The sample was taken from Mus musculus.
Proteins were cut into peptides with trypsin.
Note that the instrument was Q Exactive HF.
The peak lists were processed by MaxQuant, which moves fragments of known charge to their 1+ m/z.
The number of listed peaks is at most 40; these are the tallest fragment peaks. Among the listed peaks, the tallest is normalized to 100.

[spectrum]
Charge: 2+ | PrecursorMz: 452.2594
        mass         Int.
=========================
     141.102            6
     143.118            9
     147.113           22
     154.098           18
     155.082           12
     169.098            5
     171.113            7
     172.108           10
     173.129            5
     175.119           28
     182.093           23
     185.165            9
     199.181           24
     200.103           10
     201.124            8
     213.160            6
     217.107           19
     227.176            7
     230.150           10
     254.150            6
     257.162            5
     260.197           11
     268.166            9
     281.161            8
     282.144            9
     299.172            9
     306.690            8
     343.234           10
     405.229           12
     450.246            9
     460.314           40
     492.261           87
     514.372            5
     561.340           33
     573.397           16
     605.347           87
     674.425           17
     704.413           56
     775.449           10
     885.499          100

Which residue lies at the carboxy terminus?
R = arginine.

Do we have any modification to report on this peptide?
No reportable modification.

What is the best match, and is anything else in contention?
QAVLSMVR
Assignment confidence: near certain

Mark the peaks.
605.347,y5
492.261,y4
704.413,y6
175.119,y1
182.093,b2-H2O
405.229,y3
775.449,y7
172.108,a2
200.103,b2
143.118,int. AV-CO
282.144,b3-NH3
185.165,int. VL-CO
299.172,b3
201.124,int. LS
281.161,b3-H2O
171.113,int. AV
213.160,int. VL
257.162,y2-NH3
173.129,int. LS-CO

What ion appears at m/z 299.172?
The ion b3 gives the peak at m/z 299.172; it corresponds to the first 3 residues (QAV), charge 1+.